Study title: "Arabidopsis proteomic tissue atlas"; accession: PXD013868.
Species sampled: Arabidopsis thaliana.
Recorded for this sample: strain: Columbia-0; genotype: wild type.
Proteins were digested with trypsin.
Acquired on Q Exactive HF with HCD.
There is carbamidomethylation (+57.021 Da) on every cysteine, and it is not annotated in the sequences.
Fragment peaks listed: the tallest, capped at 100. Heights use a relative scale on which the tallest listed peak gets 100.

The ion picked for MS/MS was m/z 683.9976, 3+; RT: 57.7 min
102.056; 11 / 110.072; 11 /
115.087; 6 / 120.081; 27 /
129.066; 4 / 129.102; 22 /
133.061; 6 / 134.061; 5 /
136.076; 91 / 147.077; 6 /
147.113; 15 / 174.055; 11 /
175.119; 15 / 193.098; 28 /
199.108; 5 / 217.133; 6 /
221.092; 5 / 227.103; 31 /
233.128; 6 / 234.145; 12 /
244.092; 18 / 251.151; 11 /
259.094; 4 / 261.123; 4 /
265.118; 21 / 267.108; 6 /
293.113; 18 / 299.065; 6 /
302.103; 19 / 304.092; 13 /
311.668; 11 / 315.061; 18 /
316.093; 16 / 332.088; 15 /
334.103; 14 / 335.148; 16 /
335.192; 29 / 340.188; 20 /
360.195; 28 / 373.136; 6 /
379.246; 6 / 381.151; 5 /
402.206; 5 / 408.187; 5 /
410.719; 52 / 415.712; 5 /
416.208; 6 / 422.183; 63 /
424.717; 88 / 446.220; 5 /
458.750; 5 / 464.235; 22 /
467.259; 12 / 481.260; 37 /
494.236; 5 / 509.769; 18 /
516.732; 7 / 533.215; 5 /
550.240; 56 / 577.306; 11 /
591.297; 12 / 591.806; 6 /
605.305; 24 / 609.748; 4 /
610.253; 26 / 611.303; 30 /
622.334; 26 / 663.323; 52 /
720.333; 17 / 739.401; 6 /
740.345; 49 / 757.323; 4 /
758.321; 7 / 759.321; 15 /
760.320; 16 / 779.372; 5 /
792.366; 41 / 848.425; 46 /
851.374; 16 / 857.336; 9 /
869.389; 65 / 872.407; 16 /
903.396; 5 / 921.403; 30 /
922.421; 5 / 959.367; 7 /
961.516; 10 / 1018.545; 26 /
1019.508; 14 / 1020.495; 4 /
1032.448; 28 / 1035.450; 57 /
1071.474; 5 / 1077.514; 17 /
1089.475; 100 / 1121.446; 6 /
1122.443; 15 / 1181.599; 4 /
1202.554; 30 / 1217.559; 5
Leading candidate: KIHENPELGYEEFETSK
Match probability: 0.99
Other contenders: none in contention
Modified residues: none
Monoisotopic mass: 2048.9691 Da
Intensity explained: 57%
Cleavages seen: 13 of 16
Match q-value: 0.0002
Peak assignments: 1089.48 y9, 136.08 imm Y, 424.72 b7++, 869.39 y7, 740.35 y6, 848.43 b7, 481.26 b8++, 227.10 internal PE, 1202.55 y10, 611.30 y5, 335.19 y3, 360.20 b6++, 1032.45 y8, 193.10 internal GY-CO, 120.08 imm F, 622.33 b5, 605.31 b5-NH3, 464.24 y4, 129.10 y1-H2O, 265.12 internal YE-CO, 340.19 internal PEL, 293.11 internal YE, 509.77 b9++, 244.09 internal EN, 851.37 y7-H2O, 147.11 y1, 234.15 y2, 591.30 b10++, 102.06 imm E, 110.07 imm H, 251.15 internal IH, 311.67 b5++, 961.52 b8, 516.73 y8++, 416.21 b7-NH3++, 267.11 internal HE, 379.25 b3, 494.24 internal IHEN, 199.11 internal PE-CO, 446.22 y4-H2O, 1071.47 y9-H2O, 221.09 internal GY, 381.15 internal HEN, 415.71 b7-H2O++, 259.09 internal EE, 1181.60 b10